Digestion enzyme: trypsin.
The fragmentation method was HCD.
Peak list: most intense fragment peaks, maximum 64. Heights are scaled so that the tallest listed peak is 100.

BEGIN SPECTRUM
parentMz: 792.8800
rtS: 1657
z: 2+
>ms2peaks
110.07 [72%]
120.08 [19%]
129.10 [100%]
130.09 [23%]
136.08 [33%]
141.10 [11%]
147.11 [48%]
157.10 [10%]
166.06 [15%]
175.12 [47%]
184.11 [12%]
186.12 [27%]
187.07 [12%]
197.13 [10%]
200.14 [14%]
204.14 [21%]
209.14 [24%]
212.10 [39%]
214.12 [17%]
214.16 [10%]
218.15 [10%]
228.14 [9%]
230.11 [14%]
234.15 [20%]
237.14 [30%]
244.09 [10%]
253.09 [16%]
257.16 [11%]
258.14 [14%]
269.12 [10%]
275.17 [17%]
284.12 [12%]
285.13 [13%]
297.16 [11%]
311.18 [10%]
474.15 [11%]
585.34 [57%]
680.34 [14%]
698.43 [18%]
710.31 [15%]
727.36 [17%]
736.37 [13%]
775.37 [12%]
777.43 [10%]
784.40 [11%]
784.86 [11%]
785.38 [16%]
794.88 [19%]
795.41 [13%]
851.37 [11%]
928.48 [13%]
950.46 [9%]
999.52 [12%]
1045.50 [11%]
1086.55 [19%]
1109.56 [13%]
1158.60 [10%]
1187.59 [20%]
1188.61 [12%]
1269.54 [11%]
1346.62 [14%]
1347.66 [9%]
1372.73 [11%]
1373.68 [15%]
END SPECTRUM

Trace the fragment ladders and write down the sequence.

In neutral form, the 2+ precursor at m/z 792.8800 has a mass of 1583.745 Da.

y ions in order from the C-terminus, measured from water plus a proton (19.018):
y1 147.11: +128.09 = K
y2 275.17: +128.06 = Q
y? 585.34: +310.17 = a gap (residues unknown)
y? 698.43: +113.09 = L/I
y? 928.48: +230.05 = a mass that would fit D + D
y? 999.52: +71.04 = A
y? 1086.55: +87.03 = S
y? 1187.59: +101.04 = T
Delta (MH+ - last y): 397.16 = a gap (residues unknown)

b ladder from the N-terminus, baseline proton = 1.007:
b2 212.10: +211.09 = a mass that would fit N + P
b3 269.12: +57.02 = G

The complement of y 1187.59 lies 129.05 from b 269.12: E

The steps fix [211.09]GETSA[230.05]L[310.17]QK, where a mass stands for residues that they leave open. L is written for L/I.

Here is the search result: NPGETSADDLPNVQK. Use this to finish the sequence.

211.09 Da is NP, whose residues add up to 211.096.
230.05 Da is DD, whose residues add up to 230.054.
310.17 Da is PNV, whose residues add up to 310.164.
Total: 1583.743 Da calculated, 1583.745 Da from the precursor.

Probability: 0.99
Identified fragments:
- y(1)-H2O+, 129.10
- y(5)+, 585.34
- y(1)+, 147.11
- b(2)+, 212.10
- y(1)-NH3+, 130.09
- y(11)+, 1187.59
- y(10)+, 1086.55
- y(6)+, 698.43
- y(14)-NH3++, 727.36
- y(2)+, 275.17
- y(13)+, 1373.68
- y(2)-NH3+, 258.14
- y(8)+, 928.48
- a(2)+, 184.11
- y(9)+, 999.52
- int PGE, 284.12
- y(2)-H2O+, 257.16
- b(3)+, 269.12